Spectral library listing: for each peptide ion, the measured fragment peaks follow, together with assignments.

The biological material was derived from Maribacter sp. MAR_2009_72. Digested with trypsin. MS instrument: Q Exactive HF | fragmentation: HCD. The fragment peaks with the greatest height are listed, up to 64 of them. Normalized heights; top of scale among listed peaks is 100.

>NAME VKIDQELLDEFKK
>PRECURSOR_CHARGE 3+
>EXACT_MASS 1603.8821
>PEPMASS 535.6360
# ProductMz, int, Annotation
120.081, 21, imm(F)
127.086, 12, 
129.102, 100, y1-H2O
130.087, 10, y1-NH3
147.113, 17, y1
169.134, 14, 
175.119, 8, 
181.061, 7, 
183.150, 6, 
187.087, 7, 
197.129, 6, 
198.087, 6, 
200.140, 6, 
207.113, 51, 
212.104, 6, 
226.083, 6, 
228.135, 12, 
228.171, 8, b2
229.119, 8, 
235.106, 14, 
244.093, 12, 
245.077, 7, 
258.160, 6, 
275.209, 10, y2
276.171, 13, 
286.146, 6, 
294.144, 8, 
311.171, 6, 
325.187, 8, 
357.183, 7, 
357.250, 10, 
373.136, 5, int(DQE)
390.220, 6, y6 2+
392.733, 7, 
414.752, 13, 
422.275, 10, y3
424.216, 7, 
472.743, 14, 
473.242, 22, 
486.218, 10, int(IDQE)
504.319, 8, 
514.298, 6, 
515.303, 6, 
527.291, 15, 
551.321, 13, y4
567.310, 5, b5-NH3
613.366, 6, 
618.359, 7, 
666.345, 39, y5
689.363, 10, y11 2+
697.332, 7, 
710.370, 10, 
713.374, 23, b6
714.395, 6, 
779.427, 36, y6
780.443, 10, 
783.469, 6, 
784.464, 35, 
826.468, 11, b7
828.498, 32, 
892.512, 15, y7
944.477, 27, 
945.478, 43, 
1021.555, 6, y8
$$$$
P(correct): 0.99